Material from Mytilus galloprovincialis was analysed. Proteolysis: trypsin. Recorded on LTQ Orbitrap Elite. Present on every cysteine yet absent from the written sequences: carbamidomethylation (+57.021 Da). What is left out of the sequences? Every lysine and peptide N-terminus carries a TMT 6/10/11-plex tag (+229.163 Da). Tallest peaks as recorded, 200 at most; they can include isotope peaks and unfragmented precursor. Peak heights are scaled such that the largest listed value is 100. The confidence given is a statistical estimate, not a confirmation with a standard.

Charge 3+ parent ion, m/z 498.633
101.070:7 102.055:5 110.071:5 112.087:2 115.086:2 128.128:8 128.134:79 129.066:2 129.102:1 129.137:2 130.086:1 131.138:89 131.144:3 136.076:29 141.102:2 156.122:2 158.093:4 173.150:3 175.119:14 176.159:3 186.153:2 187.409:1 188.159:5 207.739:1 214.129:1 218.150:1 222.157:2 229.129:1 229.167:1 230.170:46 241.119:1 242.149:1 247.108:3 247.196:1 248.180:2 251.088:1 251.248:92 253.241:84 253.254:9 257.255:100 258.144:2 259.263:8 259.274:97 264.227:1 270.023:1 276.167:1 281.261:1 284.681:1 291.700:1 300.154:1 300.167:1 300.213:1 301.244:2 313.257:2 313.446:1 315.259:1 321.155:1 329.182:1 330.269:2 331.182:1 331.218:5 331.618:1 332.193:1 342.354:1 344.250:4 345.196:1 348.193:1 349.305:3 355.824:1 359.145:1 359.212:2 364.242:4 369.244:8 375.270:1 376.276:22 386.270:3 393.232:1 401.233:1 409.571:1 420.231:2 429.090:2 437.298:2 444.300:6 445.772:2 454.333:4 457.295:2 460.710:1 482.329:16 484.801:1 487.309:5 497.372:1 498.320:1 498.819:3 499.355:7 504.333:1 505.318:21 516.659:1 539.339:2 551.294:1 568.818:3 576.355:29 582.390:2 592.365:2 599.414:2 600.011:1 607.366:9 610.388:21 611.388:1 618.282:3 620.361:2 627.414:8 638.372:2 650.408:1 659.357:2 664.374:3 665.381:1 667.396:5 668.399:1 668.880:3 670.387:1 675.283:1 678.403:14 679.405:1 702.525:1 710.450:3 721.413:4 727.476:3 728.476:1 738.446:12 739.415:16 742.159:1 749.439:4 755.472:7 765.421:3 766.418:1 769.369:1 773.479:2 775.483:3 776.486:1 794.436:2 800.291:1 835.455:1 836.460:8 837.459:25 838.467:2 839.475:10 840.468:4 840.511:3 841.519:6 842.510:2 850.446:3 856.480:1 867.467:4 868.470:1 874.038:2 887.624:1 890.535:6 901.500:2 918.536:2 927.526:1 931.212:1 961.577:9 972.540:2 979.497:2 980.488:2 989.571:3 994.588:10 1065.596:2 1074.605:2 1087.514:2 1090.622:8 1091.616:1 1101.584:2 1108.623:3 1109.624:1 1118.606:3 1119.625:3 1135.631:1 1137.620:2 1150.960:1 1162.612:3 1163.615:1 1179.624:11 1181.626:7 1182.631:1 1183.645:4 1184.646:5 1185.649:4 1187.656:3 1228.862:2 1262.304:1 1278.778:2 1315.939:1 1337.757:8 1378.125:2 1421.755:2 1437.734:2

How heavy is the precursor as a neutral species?
Neutral mass = 3 × (m/z − 1.00728) = 1492.877 Da.

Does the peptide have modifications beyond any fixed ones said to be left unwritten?
No, none.

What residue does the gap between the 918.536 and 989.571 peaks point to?
Taking the difference yields 71.035, in agreement with alanine (A), residue mass 71.037.

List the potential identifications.
1. RLQQYAEK, near certain, 99%

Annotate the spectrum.
immonium Q 101.070; immonium E 102.055; immonium R-NH3 112.087; reporter 128.128; reporter 128.134; reporter 129.137; reporter 131.138; reporter 131.144; immonium Y 136.076; tag ion 230.170; y1 376.276; b1 386.270; b2-NH3 482.329; y2-H2O 487.309; y2 505.318; b7-NH3^2+ 551.294; y3 576.355; a3 599.414; b3-NH3 610.388; b3-NH3 iso1 611.388; b3 627.414; y4-H2O 721.413; a4 727.476; a4 iso1 728.476; b4-NH3 738.446; y4 739.415; b4 755.472; y5-NH3 850.446; y5 867.467; y5 iso1 868.470; a5 890.535; b5-NH3 901.500; b5 918.536; a6 961.577; b6-NH3 972.540; b6 989.571; a7 1090.622; a7 iso1 1091.616; b7-NH3 1101.584; y7 1108.623; y7 iso1 1109.624; b7 1118.606

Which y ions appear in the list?
y1, y2, y3, y4, y5 and y7.

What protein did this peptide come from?
Elongation factor 1-beta (MGAL_10B089654, A0A8B6H785), residues 142 to 149.

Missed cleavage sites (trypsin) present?
After R1; 1 in total.

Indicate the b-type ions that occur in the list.
b1, b3, b4, b5, b6 and b7.